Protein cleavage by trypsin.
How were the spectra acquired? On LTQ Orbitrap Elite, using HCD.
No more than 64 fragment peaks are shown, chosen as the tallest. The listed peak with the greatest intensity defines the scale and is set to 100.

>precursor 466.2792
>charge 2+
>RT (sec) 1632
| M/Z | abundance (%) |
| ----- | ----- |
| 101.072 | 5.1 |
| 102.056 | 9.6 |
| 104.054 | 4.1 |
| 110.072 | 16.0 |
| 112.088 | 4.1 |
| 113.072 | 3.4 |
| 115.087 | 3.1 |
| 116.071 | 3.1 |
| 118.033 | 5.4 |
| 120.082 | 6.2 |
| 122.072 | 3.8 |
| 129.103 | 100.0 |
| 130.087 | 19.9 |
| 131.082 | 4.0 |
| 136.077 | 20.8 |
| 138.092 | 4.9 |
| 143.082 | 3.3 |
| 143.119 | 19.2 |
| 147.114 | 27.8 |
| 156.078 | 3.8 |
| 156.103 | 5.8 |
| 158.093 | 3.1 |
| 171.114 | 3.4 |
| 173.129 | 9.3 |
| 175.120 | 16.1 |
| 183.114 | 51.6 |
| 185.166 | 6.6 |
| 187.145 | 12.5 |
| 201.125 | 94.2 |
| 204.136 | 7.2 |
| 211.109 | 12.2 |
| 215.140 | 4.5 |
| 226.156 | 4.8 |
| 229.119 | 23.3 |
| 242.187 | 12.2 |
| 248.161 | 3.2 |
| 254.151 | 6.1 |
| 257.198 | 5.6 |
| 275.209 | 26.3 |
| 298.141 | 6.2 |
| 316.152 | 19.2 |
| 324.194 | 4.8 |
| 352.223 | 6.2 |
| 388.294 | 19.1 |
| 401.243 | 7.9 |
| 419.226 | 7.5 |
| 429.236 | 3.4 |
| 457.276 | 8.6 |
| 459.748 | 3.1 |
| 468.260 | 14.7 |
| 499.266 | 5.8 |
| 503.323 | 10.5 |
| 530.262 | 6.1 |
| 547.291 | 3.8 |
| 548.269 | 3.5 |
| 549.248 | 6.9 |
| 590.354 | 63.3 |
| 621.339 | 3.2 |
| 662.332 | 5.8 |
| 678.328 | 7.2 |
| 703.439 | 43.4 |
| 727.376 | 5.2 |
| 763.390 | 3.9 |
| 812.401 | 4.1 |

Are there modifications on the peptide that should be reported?
None to report.

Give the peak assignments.
102.056: a1; 129.103: y1-18; 130.087: y1-17; 147.114: y1; 201.125: a2; 211.109: b2-18; 229.119: b2; 242.187: int(IK); 257.198: y2-18; 275.209: y2; 298.141: int(ISD-18); 316.152: int(ISD); 324.194: b3-18; 352.223: y6^2; 388.294: y3; 401.243: a4; 429.236: b4; 457.276: precursor-18^2; 503.323: y4; 590.354: y5; 703.439: y6

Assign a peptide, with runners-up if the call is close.
* EVISDIKK [secure, 99%]

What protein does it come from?
3-keto-steroid reductase ERG27 (ERG27, Q5A888), residues 51 to 58.

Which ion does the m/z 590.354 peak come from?
m/z: 590.354 | Ion: y5 | Description: the last 5 residues (SDIKK), charge 1+

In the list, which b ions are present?
b2 and b4.

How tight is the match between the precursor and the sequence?
With a calculated m/z of 466.2766, the error comes to +5.6 ppm.